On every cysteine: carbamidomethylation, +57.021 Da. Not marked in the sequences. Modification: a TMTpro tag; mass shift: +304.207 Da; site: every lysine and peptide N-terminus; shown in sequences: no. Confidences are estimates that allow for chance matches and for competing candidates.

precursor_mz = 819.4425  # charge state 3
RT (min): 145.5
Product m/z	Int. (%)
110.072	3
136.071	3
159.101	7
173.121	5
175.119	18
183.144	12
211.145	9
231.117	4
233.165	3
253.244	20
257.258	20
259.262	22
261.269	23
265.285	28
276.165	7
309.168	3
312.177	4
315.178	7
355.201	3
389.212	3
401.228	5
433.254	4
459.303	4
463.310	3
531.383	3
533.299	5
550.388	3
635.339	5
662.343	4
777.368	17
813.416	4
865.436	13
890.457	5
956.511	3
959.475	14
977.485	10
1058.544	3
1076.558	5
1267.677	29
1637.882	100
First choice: NNEDISVIPPLFTVSVDHR, secure
Chemical formula: C103[13C]7H175N27[15N]2O34
Monoisotopic mass: 2455.3032 Da
Precursor neutral mass: 2455.306 Da
Peak assignments:
110.072  imm(H)
175.119  y1
312.177  y2
533.299  b2
662.343  b3
777.368  b4
813.416  y7
890.457  b5
959.475  b6-H2O
977.485  b6
1058.544  b7-H2O
1076.558  b7
1267.677  y11

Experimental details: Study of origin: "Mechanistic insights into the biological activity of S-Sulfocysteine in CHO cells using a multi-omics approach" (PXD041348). The sample was prepared from Cricetulus griseus. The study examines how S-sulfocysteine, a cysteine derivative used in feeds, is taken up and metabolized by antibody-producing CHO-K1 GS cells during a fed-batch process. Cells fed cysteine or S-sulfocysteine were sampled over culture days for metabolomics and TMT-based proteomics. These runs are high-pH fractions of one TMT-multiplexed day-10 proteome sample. Sample details: run type: fraction series; strain: CHO-K1 GS; material: cells; extract: tryptic peptides, high pH reversed-phase fraction; fraction: fraction 3. Digested with trypsin. The measurements were made on timsTOF Pro.